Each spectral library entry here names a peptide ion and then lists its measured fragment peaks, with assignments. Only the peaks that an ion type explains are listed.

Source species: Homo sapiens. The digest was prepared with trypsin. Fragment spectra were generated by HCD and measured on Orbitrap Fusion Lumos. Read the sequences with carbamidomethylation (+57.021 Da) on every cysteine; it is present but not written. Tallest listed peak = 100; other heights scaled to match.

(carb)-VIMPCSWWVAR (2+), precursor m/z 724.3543
```
115.087: 4 a1,
143.082: 21 b1,
159.092: 7 W immonium,
175.119: 12 y1,
228.171: 4 a2,
230.096: 4 internal PC-CO,
246.156: 4 y2,
256.166: 43 b2,
258.091: 8 internal PC,
345.123: 4 internal PCS,
345.226: 3 y3,
387.206: 2 b3,
531.205: 3 internal PCSW,
531.255: 16 y8++,
531.305: 7 y4,
717.284: 2 internal PCSWW,
717.386: 7 y5,
804.418: 18 y6,
964.448: 17 y7,
1044.475: 3 y8-NH3,
1061.501: 100 y8,
1192.541: 14 y9,
1305.627: 4 y10
```
Confidence in the match: highly likely, 85%

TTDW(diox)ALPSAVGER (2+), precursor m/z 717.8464
```
129.103: 6 internal VG-CO,
157.097: 4 internal VG,
158.093: 2 y1-NH3,
159.077: 2 internal SA,
159.092: 2 W immonium,
175.108: 6 a2,
175.119: 15 y1,
185.092: 5 b2-H2O,
203.103: 5 b2,
217.083: 2 internal TD,
238.119: 2 internal PSA-H2O,
256.130: 4 internal PSA,
290.114: 3 internal W(diox)A,
300.119: 4 b3-H2O,
334.104: 8 internal DW(diox),
355.199: 2 internal PSAV,
361.183: 4 y3,
405.141: 8 internal DW(diox)A,
435.152: 4 internal TDW(diox),
460.256: 2 y4,
506.189: 3 internal TDW(diox)A,
531.291: 3 y5,
536.200: 3 b4,
589.227: 4 b5-H2O,
607.236: 3 b5,
618.324: 4 y6,
697.366: 4 y7-H2O,
698.351: 4 y7-NH3,
715.375: 100 y7,
828.460: 22 y8,
899.498: 13 y9,
1100.541: 3 y10-NH3,
1117.568: 4 y10,
1232.594: 9 y11
```
Confidence in the match: highly likely, 90%